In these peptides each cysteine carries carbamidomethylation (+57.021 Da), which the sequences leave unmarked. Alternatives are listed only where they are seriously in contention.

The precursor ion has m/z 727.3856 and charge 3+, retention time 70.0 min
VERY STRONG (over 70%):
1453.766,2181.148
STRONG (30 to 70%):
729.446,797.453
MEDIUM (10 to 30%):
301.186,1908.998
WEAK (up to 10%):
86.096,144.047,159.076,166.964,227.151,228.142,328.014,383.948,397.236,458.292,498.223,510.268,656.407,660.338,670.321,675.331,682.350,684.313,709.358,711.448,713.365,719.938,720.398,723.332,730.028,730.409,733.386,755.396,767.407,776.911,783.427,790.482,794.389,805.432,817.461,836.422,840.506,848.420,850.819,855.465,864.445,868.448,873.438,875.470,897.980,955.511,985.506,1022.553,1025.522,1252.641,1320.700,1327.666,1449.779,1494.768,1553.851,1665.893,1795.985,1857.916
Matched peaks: y3 = 301.186, y9 = 873.438, y15²⁺ = 776.911, y16 = 1665.893, y17²⁺ = 897.980, y18 = 1908.998, b2 = 159.076, b8 = 855.465, b5-NH3 = 498.223, imm(L/I) = 86.096
Peptide candidates:
1) TGINEINLPARQPGSSIMPGK - 90%
Molecular formula: C93H158N28O30S | Stretches of unproven order: T1-G2, N7-L8, P9-Q12, P13-M18, P19-K21

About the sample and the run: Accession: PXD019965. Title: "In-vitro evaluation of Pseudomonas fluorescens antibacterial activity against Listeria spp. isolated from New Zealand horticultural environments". Sample organism: Pseudomonas fluorescens. The sample: material: cells; medium: BHI broth; time: 24 h growth; extract: whole-cell lysate, tryptic digest. The digest was prepared with trypsin. Source instrument: TripleTOF 6600.